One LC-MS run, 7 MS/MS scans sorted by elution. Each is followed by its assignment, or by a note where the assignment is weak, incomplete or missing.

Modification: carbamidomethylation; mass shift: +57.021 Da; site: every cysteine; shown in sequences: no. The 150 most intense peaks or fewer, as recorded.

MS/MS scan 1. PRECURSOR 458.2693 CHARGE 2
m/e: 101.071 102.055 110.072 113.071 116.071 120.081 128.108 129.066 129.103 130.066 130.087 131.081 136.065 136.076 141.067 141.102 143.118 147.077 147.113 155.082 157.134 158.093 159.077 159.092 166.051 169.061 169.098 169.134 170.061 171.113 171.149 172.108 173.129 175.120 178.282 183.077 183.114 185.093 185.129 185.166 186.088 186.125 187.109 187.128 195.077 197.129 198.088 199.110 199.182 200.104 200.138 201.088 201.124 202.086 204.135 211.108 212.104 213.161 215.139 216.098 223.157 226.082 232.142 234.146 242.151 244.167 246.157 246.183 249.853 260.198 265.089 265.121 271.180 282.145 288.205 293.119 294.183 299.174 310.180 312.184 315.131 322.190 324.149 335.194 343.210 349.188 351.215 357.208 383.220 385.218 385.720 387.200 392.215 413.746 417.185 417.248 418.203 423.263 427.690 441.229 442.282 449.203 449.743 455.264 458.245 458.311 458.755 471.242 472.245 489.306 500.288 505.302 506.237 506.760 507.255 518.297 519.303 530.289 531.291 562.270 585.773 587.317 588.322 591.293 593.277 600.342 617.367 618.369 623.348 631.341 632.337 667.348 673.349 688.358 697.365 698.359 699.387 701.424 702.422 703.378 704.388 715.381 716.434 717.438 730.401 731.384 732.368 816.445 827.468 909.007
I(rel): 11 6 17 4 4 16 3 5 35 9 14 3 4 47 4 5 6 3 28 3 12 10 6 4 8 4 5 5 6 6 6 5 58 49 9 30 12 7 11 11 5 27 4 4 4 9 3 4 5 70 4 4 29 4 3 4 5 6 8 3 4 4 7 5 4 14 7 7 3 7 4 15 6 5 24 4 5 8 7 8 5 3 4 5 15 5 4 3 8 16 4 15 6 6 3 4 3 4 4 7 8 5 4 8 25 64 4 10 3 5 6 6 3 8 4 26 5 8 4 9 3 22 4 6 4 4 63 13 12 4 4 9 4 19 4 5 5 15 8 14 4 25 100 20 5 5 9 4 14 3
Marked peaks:
101.071	immonium Q
102.055	immonium E
158.093	y1-NH3
172.108	a2
175.120	y1
183.077	b2-NH3
200.104	b2
271.180	a3
282.145	b3-NH3
288.205	y2
299.174	b3
413.746	y7-H2O²⁺
417.248	y3
500.288	y4-H2O
518.297	y4
519.303	y4 isotope
600.342	y5-NH3
617.367	y5
618.369	y5 isotope
716.434	y6
717.438	y6 isotope
827.468	y7-NH3
Peptide: AQVVTEIR, high
Calculated mass: 914.5185 Da
Measured neutral mass: 914.524 Da

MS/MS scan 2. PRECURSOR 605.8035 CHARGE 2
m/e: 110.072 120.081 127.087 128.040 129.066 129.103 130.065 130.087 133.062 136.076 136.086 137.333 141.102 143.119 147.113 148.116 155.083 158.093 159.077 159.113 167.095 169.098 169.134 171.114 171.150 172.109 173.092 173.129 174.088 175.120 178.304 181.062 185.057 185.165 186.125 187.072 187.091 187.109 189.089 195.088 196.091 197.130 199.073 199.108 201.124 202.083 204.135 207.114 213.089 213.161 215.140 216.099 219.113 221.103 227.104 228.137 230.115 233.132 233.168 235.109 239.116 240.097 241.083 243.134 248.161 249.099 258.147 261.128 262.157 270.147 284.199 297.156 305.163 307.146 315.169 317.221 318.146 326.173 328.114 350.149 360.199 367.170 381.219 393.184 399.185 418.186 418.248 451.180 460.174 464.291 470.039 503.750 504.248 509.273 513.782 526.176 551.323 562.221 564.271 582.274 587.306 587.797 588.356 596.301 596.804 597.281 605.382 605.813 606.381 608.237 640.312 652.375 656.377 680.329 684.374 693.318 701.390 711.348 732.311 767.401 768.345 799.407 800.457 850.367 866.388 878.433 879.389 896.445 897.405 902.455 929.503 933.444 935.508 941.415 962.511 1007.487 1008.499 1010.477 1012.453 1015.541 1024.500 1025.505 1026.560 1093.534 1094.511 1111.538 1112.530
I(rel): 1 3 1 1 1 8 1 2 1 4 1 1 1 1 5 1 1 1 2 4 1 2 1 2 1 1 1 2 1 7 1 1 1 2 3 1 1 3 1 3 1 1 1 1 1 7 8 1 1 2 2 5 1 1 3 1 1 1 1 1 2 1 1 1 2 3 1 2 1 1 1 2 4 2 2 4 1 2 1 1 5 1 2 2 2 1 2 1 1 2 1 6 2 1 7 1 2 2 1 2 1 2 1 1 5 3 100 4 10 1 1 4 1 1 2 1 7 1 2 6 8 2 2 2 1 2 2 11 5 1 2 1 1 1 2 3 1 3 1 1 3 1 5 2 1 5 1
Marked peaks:
120.081	immonium F
129.103	y1-H2O
130.087	y1-NH3
147.113	y1
148.116	y1 isotope
173.129	a2
186.125	y2-H2O
187.109	y2-NH3
201.124	b2
204.135	y2
317.221	y3
460.174	int QDDT
464.291	y4
551.323	y5
596.804	prec-H2O²⁺
597.281	prec-NH3²⁺
652.375	y6
767.401	y7
1007.487	b9
1008.499	b9 isotope
1010.477	y9
Peptide: ISQDDTSFIGK, very high
Calculated mass: 1209.5877 Da
Measured neutral mass: 1209.592 Da

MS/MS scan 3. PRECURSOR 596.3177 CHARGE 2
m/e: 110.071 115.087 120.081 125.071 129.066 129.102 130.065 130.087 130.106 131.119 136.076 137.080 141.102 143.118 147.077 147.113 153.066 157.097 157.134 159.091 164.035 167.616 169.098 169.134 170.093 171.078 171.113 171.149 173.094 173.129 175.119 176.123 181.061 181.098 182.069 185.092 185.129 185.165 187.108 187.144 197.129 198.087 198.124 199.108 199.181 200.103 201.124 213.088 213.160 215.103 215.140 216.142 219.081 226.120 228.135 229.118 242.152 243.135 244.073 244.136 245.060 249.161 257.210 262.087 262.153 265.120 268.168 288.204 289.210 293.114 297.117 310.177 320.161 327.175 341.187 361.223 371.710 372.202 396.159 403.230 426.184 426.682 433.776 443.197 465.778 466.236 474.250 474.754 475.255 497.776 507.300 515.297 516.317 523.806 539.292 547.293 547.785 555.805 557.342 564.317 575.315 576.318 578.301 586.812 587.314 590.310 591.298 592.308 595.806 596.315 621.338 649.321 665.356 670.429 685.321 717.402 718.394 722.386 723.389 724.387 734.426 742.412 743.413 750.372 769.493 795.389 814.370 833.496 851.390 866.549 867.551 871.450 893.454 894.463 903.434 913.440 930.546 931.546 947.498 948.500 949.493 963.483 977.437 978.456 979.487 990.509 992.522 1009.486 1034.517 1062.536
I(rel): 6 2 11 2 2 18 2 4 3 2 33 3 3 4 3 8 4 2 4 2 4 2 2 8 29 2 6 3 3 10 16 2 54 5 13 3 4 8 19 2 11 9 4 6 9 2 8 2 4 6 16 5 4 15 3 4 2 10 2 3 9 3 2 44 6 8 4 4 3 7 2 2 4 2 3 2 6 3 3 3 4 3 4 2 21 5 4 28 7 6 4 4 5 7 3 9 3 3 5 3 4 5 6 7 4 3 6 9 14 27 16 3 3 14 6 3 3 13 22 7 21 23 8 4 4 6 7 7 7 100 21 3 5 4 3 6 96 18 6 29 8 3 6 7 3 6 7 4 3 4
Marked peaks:
175.119	y1
176.123	y1 isotope
198.087	b2-CH4SO
244.073	b2-H2O
245.060	b2-NH3
262.087	b2
262.153	y2
361.223	y3
433.776	y8-CH4SO²⁺
465.778	y8²⁺
507.300	y9-CH4SO²⁺
539.292	y9²⁺
557.342	y5-CH4SO
564.317	prec-CH4SO²⁺
596.315	prec²⁺
621.338	y5
670.429	y6-CH4SO
717.402	y6-NH3
734.426	y6
769.493	y7-CH4SO
833.496	y7
866.549	y8-CH4SO
867.551	y8-CH4SO isotope
930.546	y8
931.546	y8 isotope
Peptide: NM[Oxidation]PVIM[Oxidation]LVSR, high
Calculated mass: 1190.6152 Da
Measured neutral mass: 1190.621 Da

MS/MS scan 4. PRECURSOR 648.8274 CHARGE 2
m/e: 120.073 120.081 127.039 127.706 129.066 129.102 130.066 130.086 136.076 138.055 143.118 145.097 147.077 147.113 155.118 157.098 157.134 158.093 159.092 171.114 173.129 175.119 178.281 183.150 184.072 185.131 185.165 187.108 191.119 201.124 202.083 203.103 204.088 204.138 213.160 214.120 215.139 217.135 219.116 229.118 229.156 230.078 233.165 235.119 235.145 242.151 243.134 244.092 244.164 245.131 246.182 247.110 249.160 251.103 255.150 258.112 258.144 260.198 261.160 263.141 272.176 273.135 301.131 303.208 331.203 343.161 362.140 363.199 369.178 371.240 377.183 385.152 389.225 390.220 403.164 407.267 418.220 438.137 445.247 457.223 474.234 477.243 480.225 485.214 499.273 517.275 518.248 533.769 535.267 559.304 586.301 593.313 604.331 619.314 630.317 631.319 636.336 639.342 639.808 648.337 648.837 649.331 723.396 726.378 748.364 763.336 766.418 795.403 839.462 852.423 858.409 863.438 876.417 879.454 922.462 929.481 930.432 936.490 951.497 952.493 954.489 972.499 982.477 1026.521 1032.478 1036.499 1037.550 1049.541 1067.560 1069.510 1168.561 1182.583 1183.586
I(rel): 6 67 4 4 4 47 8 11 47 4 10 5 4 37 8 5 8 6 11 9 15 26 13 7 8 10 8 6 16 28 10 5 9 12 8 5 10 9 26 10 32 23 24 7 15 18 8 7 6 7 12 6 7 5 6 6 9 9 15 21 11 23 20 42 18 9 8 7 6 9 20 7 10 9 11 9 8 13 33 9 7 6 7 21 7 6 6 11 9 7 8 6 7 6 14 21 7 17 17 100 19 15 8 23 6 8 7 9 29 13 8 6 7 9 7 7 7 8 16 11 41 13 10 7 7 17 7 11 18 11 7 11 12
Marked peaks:
136.076	immonium Y
158.093	y1-NH3
175.119	y1
202.083	a2
230.078	b2
343.161	b3
363.199	y3
639.342	y5
639.808	prec-H2O²⁺
726.378	y6
839.462	y7
936.490	y8-H2O
954.489	y8
1067.560	y9
1182.583	y10
1183.586	y10 isotope
Peptide: NDIDLSYITSR, high
Calculated mass: 1295.6357 Da
Measured neutral mass: 1295.640 Da

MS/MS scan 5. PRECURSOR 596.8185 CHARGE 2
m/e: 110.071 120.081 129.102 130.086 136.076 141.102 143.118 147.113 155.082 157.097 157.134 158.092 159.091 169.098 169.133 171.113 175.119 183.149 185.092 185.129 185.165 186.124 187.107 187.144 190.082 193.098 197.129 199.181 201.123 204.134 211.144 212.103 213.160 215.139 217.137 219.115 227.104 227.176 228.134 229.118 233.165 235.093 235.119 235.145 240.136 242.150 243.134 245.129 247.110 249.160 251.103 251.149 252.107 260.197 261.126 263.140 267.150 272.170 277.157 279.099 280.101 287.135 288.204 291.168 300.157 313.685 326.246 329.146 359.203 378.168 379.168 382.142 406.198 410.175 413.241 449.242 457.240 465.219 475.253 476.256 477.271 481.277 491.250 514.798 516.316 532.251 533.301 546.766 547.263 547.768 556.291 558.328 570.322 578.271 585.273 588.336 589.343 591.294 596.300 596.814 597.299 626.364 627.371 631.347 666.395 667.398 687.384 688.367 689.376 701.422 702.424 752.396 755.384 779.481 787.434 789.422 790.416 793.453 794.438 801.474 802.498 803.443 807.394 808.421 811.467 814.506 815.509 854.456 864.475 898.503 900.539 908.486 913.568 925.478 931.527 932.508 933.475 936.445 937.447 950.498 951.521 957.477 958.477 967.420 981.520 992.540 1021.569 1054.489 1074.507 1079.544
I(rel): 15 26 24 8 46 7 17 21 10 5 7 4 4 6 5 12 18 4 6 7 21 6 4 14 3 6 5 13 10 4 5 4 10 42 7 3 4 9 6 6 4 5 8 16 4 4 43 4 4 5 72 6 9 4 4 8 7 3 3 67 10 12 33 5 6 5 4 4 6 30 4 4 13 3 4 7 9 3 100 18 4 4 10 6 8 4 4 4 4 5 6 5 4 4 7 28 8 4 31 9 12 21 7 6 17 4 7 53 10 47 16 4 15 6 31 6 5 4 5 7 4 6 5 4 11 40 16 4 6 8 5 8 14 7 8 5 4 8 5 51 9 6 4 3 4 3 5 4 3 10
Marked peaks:
136.076	immonium Y
158.092	y1-NH3
175.119	y1
215.139	a2
243.134	b2
288.204	y2
406.198	b3
516.316	y4
596.814	prec²⁺
631.347	y5
688.367	y6
689.376	y6 isotope
787.434	y7
933.475	y8-NH3
950.498	y8
1079.544	y9
Peptide: LEYVGDLDLR, very high
Calculated mass: 1191.6136 Da
Measured neutral mass: 1191.622 Da

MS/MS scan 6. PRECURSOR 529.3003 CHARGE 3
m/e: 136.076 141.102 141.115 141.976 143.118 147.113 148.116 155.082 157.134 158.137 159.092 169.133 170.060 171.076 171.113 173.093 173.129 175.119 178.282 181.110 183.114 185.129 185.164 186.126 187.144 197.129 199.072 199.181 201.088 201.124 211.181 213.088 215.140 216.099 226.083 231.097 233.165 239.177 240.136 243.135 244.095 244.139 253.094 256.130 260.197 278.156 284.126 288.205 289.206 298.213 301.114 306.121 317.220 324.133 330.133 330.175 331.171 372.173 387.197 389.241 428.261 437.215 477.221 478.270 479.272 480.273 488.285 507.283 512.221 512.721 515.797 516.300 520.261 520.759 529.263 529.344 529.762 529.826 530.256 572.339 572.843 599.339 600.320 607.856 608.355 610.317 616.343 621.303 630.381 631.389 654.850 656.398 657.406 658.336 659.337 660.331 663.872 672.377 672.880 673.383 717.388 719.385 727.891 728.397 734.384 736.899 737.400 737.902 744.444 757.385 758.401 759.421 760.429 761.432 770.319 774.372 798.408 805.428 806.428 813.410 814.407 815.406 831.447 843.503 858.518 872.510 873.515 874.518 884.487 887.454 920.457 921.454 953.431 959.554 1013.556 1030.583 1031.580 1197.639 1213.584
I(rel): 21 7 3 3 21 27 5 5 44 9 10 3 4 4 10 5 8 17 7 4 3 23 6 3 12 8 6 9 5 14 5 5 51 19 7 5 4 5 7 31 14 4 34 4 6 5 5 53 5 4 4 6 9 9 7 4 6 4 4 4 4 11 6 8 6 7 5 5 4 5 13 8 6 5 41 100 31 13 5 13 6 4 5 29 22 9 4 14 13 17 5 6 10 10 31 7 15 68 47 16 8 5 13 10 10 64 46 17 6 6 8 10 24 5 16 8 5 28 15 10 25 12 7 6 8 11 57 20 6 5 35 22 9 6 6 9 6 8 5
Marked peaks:
147.113	y1
148.116	y1 isotope
215.140	a2
243.135	b2
244.139	b2 isotope
260.197	y2
317.220	y3
330.133	int EEA
372.173	b3
480.273	y9²⁺
507.283	y10-NH3²⁺
515.797	y10²⁺
516.300	y10²⁺ isotope
572.339	y11²⁺
572.843	y11²⁺ isotope
599.339	y12-NH3²⁺
607.856	y12²⁺
608.355	y12²⁺ isotope
672.377	y13²⁺
672.880	y13²⁺ isotope
673.383	y13²⁺ 2nd isotope
727.891	y14-H2O²⁺
728.397	y14-H2O²⁺ isotope
736.899	y14²⁺
737.400	y14²⁺ isotope
737.902	y14²⁺ 2nd isotope
959.554	y9
1013.556	y10-NH3
1030.583	y10
1031.580	y10 isotope
Peptide: IEEALAGRAPFNGLK, high
Calculated mass: 1584.8624 Da
Measured neutral mass: 1584.879 Da

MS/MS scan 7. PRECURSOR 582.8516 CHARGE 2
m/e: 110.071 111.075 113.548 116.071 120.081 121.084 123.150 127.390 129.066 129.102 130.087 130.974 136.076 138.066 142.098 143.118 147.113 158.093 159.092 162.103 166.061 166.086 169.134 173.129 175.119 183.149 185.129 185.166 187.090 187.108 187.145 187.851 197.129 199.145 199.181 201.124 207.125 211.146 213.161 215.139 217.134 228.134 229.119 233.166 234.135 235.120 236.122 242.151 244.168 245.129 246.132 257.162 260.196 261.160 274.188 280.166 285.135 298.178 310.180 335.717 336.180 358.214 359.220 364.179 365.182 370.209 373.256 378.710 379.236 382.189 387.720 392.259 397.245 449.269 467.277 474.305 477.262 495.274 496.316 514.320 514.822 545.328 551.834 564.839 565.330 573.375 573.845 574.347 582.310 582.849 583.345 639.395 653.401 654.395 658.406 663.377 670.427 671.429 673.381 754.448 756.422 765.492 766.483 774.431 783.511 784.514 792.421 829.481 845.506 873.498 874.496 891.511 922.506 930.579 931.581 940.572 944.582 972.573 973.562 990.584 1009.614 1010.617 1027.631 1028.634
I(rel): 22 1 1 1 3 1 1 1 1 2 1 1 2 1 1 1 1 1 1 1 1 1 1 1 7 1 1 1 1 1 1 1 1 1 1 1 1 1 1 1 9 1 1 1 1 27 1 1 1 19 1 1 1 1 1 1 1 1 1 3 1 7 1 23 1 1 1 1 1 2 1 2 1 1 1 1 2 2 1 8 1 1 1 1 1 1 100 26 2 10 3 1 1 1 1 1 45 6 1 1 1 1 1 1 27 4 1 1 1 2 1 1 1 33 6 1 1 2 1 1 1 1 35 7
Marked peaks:
110.071	immonium H
111.075	immonium H isotope
136.076	immonium Y
158.093	y1-NH3
169.134	int PV-CO
175.119	y1
183.149	int PL-CO
185.129	int LA
185.166	int VL-CO
197.129	int PV
207.125	a2
211.146	int PL
213.161	int VL
235.120	b2
236.122	b2 isotope
257.162	y2-NH3
274.188	y2
514.320	y9²⁺
514.822	y9²⁺ isotope
573.845	prec-H2O²⁺
574.347	prec-H2O²⁺ isotope
582.849	prec²⁺
583.345	prec²⁺ isotope
639.395	b6-H2O
873.498	b8-H2O
874.496	b8-H2O isotope
891.511	b8
930.579	y8
931.581	y8 isotope
972.573	b9-H2O
990.584	b9
1027.631	y9
1028.634	y9 isotope
Peptide: HPLPVLAYVR, low
Measured neutral mass: 1163.689 Da

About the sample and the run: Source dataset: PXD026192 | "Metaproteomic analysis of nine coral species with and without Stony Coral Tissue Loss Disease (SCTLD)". The proteins had been digested by trypsin. Tandem mass spectra were obtained on Orbitrap Fusion Lumos.